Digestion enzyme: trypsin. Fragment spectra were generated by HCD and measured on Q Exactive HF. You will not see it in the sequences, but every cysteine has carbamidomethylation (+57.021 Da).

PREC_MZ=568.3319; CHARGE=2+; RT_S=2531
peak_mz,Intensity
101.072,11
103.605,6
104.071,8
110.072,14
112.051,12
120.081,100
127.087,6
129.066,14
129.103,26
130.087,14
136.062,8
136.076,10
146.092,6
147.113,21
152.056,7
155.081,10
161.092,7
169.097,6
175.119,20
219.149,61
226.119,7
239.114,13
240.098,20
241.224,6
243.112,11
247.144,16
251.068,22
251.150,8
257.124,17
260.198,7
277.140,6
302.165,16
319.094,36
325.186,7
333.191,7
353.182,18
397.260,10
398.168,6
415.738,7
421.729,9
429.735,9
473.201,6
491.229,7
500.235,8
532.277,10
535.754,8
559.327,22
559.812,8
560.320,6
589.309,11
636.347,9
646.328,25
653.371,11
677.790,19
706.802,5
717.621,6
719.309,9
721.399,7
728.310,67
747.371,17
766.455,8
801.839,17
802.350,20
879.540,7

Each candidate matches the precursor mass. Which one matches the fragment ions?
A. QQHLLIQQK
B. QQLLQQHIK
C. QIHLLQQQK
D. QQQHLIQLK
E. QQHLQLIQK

Answer: B, QQLLQQHIK. Number of matched b and y ions: 3 for A, 6 for B, 1 for C, 4 for D and 3 for E.

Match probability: 0.99
Labelled peaks:
147.113: y1
260.198: y2
653.371: y5
766.455: y6
879.540: y7
257.124: b2
129.103: y1-H2O
130.087: y1-NH3
636.347: y5-NH3
239.114: b2-H2O
240.098: b2-NH3
353.182: b3-NH3
721.399: b6-H2O
429.735: b7-H2O^2+
101.072: a1
559.327: precursor-H2O^2+
110.072: imm H